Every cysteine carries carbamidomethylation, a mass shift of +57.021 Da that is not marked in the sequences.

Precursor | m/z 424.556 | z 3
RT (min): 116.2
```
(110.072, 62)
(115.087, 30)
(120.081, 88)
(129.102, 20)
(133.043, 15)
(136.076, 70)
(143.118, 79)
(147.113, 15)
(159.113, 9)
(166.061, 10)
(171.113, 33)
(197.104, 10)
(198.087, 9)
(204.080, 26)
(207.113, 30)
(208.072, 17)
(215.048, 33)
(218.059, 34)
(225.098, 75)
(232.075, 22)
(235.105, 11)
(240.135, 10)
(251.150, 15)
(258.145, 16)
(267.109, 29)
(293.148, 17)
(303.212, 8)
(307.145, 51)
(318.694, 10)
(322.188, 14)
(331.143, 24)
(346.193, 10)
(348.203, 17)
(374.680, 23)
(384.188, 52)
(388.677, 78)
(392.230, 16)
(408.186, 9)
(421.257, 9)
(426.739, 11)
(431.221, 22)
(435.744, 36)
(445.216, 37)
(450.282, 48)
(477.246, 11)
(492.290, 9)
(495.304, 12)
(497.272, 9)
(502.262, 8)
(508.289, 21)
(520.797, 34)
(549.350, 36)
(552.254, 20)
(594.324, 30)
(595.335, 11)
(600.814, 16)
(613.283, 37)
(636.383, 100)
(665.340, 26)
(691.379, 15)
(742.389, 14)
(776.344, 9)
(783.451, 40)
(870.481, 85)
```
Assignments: y5 (636.383) | F immonium (120.081) | y7 (870.481) | y3 (450.282) | y6 (783.451) | y4 (549.350) | y7(2+) (435.744) | y9(2+) (520.797) | a2 (204.080) | CGL internal (331.143) | b2 (232.075) | y1-H2O (129.102) | y6(2+) (392.230) | y10(2+) (600.814) | GLS internal (258.145) | y1 (147.113) | C(cam) immonium (133.043) | y7-H2O(2+) (426.739) | y5(2+) (318.694) | GLS-H2O internal (240.135) | y8(2+) (492.290) | y2 (303.212)
Suggested sequence: ACGLSFSVFRK - 99%
Modifications: only the fixed ones | Calculated mass: 1270.6492 Da | Intensity explained: 38% | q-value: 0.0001 | From protein: E3 ubiquitin-protein ligase RNF34 (RNF34, Q969K3) | Taxon: Homo sapiens | Observed mass: 1270.646 Da

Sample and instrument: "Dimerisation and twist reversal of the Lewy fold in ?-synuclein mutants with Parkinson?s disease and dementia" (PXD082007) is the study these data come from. The sample derives from Homo sapiens. Sample conditions: material: brain; extract: sarkosyl-insoluble fraction; method: label-free LC-MS/MS, Q Exactive Plus. Protein cleavage by trypsin. Precursor fragmentation: HCD.